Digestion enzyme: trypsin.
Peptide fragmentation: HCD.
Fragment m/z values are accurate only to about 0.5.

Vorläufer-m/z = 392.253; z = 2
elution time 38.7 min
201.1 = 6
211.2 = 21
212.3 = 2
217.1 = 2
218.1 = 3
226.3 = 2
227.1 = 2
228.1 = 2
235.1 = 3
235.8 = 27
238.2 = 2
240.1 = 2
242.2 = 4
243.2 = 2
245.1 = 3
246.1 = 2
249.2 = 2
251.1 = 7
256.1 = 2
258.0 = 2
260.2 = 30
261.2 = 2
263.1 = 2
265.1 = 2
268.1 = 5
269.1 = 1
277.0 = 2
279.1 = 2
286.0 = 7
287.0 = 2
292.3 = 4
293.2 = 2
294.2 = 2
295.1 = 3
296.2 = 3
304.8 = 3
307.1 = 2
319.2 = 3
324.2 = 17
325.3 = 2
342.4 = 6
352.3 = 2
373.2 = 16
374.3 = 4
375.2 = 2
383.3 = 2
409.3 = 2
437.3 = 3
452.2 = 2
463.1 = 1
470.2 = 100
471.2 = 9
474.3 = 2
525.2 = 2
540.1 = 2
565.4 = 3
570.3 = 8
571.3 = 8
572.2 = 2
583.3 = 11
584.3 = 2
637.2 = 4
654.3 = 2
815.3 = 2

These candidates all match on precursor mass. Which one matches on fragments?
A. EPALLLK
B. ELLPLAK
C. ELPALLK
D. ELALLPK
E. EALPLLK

Option E, EALPLLK.

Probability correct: 99%
Labelled peaks: 470.2 is y4, 260.2 is y2, 235.8 is y4++, 373.2 is y3, 583.3 is y5, 471.2 is y4 iso1, 201.1 is b2, 242.2 is y2-H2O, 292.3 is y5++, 374.3 is y3 iso1, 654.3 is y6, 584.3 is y5 iso1